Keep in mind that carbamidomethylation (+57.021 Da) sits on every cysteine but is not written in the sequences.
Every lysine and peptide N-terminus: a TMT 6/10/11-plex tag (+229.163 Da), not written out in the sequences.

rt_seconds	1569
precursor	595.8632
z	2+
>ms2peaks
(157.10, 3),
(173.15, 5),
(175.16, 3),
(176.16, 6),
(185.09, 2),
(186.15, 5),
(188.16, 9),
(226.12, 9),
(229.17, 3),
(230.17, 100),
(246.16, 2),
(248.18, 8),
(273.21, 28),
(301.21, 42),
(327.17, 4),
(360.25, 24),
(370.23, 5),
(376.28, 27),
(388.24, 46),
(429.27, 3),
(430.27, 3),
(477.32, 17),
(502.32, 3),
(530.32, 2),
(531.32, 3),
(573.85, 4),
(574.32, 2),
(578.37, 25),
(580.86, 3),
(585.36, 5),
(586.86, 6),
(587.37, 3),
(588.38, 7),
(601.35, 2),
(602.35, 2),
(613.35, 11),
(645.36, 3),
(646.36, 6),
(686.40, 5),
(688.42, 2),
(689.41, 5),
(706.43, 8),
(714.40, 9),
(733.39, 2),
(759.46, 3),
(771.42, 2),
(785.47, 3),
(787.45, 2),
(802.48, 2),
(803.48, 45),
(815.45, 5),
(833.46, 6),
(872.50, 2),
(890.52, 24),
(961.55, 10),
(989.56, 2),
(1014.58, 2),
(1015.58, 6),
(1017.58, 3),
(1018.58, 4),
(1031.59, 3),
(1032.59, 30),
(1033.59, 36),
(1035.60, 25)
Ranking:
* ASPQTTK: 0.99
Precursor mass error: +3.9 ppm
Intensity explained: 67%
Bond coverage: 6 of 6
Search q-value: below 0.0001
Organism: Mus musculus
Stretches of unproven order: none
Labelled peaks: 157.10: internal SP-CO | 185.09: internal SP | 226.12: internal PQ | 230.17: intact tag | 273.21: a1 | 301.21: b1 | 327.17: internal PQT | 360.25: a2 | 370.23: b2-H2O | 376.28: y1 | 388.24: b2 | 477.32: y2 | 578.37: y3 | 585.36: a4 | 586.86: precursor-H2O++ | 613.35: b4 | 686.40: a5 | 688.42: y4-H2O | 689.41: y4-NH3 | 706.43: y4 | 714.40: b5 | 785.47: y5-H2O | 787.45: a6 | 803.48: y5 | 815.45: b6 | 872.50: y6-H2O | 890.52: y6
Probable co-eluting peptide: AQTAPNK/2 at m/z 594.36, with 429.27: b2 | 530.32: b3 | 587.37: y3 | 601.35: b4 | 759.46: y5

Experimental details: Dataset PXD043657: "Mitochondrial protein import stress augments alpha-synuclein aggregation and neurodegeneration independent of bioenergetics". Taxonomy: Mus musculus. Triton X-100 insoluble spinal cord fraction, EasyPep trypsin/Lys-C digestion, TMT labelling, pooled, high-pH reversed-phase fractionation into 8 fractions, 135 min nanoLC gradient, Orbitrap Fusion Lumos, MS2 at 50k resolution. Conditions of this sample: material: spinal cord, Triton X-100 insoluble fraction; extract: 0.5% Triton X-100 insoluble fraction. Proteins were digested with trypsin. Spectra were acquired on Orbitrap Fusion Lumos.